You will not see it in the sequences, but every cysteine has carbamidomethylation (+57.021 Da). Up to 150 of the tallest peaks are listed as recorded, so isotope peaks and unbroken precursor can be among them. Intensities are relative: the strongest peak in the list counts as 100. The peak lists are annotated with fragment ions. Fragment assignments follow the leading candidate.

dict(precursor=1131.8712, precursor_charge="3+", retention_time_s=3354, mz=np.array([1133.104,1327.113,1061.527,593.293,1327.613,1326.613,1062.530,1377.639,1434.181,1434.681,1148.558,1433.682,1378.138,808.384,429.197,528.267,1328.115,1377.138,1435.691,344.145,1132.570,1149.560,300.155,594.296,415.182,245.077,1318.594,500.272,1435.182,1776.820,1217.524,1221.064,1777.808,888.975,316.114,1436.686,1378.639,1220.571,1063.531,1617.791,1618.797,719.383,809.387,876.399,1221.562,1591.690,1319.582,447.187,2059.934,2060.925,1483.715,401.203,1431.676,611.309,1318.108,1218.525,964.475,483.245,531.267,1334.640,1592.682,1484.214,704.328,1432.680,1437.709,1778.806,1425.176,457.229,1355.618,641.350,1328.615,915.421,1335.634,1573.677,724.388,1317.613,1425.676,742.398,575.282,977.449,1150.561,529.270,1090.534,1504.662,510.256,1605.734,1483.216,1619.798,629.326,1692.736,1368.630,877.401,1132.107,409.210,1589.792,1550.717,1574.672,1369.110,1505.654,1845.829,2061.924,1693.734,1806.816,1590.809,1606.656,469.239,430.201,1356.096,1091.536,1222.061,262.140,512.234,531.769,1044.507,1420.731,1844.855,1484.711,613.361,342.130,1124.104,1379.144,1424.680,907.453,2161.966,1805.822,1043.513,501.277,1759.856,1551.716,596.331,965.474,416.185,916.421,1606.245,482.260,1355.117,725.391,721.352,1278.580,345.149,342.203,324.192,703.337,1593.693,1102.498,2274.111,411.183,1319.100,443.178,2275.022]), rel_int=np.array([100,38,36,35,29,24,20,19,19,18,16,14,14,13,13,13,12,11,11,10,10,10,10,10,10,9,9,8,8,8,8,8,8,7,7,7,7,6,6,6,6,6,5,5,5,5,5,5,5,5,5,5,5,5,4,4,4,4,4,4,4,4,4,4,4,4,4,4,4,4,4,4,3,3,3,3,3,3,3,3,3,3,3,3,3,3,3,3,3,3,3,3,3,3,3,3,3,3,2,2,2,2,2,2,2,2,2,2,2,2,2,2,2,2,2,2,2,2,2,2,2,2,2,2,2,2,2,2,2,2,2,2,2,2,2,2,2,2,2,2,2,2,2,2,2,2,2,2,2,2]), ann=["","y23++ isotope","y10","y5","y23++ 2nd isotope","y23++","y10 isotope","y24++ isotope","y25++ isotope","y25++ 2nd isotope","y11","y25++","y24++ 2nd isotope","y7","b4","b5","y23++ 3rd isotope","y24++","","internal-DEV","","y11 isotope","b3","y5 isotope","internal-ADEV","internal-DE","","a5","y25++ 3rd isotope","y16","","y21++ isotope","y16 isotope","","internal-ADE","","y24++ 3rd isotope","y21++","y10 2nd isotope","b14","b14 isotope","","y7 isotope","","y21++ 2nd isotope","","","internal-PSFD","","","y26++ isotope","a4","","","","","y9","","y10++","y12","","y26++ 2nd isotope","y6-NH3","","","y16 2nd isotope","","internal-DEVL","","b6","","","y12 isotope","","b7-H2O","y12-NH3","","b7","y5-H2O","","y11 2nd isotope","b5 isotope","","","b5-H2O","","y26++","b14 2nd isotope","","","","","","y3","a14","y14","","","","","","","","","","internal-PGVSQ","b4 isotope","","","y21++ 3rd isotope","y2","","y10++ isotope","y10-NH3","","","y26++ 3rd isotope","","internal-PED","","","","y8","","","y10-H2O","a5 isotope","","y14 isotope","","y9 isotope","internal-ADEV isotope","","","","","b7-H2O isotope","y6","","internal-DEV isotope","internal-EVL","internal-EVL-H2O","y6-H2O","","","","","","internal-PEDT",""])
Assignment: LADEVLTPDSSRFWPEDTWSPGVSQPSFDK
Match confidence: 99%
Mods: none | Elemental formula: C153H221N37O51 | Precursor error: +2.4 ppm | Explained intensity: 65% | Organism: Frankia alni | Residues whose order the peaks leave open: L1-D3, P8-D9, S10-W14, P15-E16, D17-T18, P26-S27, D29-K30

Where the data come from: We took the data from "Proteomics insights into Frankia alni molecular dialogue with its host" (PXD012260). Origin (species): Frankia alni ACN14a. Recorded for this sample: strain: ACN14a. The protease here was trypsin. Instrument for these spectra: Q Exactive.